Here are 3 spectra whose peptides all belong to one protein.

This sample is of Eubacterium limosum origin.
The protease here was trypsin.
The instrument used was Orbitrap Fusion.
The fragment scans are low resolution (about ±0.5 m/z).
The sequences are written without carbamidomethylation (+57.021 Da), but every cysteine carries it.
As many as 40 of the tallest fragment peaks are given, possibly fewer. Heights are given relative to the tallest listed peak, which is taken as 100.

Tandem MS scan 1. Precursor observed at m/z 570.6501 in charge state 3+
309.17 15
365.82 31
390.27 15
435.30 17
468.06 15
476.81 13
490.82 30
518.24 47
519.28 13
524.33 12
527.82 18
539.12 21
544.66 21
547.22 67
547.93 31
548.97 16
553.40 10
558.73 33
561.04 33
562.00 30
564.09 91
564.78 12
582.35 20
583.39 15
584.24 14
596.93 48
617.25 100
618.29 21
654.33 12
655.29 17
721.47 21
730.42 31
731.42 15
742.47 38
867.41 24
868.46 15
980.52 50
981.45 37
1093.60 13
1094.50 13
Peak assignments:
390.27,y3
518.24,y4
617.25,y5
309.17,y5 2+
730.42,y6
365.82,y6 2+
564.09,y10 2+
742.47,y13 2+
655.29,b6
867.41,b8
980.52,b9
490.82,b9 2+
1093.60,b10
547.22,b10 2+
596.93,b11 2+
564.78,p-H2O 3+
519.28,y4 13C
618.29,y5 13C
731.42,y6 13C
868.46,b8 13C
981.45,b9 13C
Possible sequences: {"LLELDAPDIIVQNEK": "99%"}

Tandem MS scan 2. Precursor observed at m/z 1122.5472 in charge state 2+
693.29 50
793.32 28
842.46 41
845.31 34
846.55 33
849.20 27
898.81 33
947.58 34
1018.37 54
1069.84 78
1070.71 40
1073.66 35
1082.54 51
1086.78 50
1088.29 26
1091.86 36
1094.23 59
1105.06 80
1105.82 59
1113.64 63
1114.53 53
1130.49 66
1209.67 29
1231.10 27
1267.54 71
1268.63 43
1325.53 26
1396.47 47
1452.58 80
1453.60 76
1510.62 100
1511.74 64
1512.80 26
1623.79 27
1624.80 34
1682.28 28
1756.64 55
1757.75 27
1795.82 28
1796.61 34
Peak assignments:
845.31,y7
1073.66,y9
1130.49,y10
1267.54,y11
1396.47,y12
1510.62,y13
1623.79,y14
1795.82,y16
898.81,y16 2+
1094.23,y19 2+
1756.64,b16
1113.64,p-H2O 2+
1268.63,y11 13C
1511.74,y13 13C
1757.75,b16 13C
Possible sequences: {"GYEVTAINEHGEVIEDLAER": "99%"}

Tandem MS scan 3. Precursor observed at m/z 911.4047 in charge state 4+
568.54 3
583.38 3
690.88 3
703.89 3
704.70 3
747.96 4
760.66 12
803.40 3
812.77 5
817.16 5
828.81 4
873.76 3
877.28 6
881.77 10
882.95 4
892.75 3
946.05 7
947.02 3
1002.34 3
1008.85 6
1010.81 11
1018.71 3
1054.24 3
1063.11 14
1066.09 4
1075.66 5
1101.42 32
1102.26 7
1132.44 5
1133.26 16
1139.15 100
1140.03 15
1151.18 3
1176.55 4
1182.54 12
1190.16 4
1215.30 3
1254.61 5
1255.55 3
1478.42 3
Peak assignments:
703.89,y12 2+
760.66,y13 2+
817.16,y14 2+
881.77,y15 2+
946.05,y16 2+
1010.81,y17 2+
1132.44,y19 2+
1190.16,y20 2+
1254.61,y21 2+
1101.42,y27 3+
1139.15,y28 3+
747.96,b12 2+
Possible sequences: {"VELDYDREDEDDEEEELIDDMIKDDITNVK": "99%"}

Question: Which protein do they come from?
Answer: DNA-directed RNA polymerase subunit beta' (rpoC, A0ABT5US91).

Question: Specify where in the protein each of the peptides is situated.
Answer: LLELDAPDIIVQNEK (272-286), GYEVTAINEHGEVIEDLAER (800-819), VELDYDREDEDDEEEELIDDMIKDDITNVK (1159-1188).

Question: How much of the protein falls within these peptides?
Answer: They cover 65 of 1250 residues (5%).